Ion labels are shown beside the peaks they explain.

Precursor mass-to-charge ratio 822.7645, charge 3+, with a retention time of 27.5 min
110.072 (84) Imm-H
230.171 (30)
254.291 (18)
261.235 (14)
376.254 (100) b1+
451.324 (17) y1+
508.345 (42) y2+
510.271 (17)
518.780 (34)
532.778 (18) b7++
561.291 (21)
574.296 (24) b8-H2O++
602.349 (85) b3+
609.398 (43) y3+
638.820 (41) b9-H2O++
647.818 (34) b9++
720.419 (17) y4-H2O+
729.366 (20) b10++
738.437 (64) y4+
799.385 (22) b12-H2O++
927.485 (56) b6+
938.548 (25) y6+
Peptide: [+304.2071]-APEPNNHTEYASIETGK[+304.2071]
Conf.: 99%
Mods: a TMTpro tag on the N-terminus and a TMTpro tag on K17
Elemental formula: C95[13C]14H170N24[15N]4O36
Calculated mass: 2465.2684 Da
Intensity explained: 84%
Measured neutral mass: 2465.272 Da
Order not fixed by the main ion series: P2-E3, P4-N6, T8-E9, S12-I13

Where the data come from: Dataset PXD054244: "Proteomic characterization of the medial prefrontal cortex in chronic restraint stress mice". The sample was sourced from Mus musculus. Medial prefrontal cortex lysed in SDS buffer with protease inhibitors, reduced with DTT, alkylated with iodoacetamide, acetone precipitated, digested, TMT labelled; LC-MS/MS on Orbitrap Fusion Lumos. The sample: material: medial prefrontal cortex. enzyme=trypsin. The mass spectrometer used for acquisition was Orbitrap Fusion Lumos.